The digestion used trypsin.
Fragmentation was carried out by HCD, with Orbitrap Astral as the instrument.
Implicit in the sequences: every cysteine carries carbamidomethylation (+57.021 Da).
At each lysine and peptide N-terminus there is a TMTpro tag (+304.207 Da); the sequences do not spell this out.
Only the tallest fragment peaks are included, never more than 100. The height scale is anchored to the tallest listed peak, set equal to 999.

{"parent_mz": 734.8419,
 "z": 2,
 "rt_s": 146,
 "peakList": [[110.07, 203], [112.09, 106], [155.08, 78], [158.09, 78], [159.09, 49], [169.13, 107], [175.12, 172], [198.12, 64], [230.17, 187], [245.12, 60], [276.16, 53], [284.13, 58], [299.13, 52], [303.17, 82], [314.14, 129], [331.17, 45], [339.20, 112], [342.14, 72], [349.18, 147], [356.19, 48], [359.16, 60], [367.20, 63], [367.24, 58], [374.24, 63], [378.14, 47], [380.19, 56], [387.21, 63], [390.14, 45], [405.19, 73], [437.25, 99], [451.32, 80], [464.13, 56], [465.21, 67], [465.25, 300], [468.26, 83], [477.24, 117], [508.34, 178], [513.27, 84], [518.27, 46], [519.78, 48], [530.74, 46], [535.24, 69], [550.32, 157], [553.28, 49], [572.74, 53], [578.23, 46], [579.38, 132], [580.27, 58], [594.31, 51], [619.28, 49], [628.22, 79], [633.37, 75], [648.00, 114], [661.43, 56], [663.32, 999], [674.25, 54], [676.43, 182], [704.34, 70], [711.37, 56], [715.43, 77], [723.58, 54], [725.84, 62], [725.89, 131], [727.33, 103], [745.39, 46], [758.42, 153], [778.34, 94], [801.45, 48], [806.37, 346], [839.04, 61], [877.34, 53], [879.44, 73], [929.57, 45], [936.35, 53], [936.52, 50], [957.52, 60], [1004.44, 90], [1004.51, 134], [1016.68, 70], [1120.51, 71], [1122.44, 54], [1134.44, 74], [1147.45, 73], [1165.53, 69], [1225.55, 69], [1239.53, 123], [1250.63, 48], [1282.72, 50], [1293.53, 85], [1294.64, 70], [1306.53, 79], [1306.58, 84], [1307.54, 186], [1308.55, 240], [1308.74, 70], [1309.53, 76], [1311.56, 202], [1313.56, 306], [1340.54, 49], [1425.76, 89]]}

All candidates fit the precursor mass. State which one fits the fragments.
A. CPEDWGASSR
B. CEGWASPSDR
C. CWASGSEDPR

Best fit: A

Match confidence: 0.99
Peak identities:
immonium R-NH3: 112.09
y1-NH3: 158.09
immonium W: 159.09
y1: 175.12
y2-NH3: 245.12
y3-H2O: 331.17
y3: 349.18
a1: 437.25
b1: 465.25
y5: 477.24
y6: 663.32
precursor-H2O(2+): 725.84
y7: 778.34
b4: 806.37
y9: 1004.44
b7: 1120.51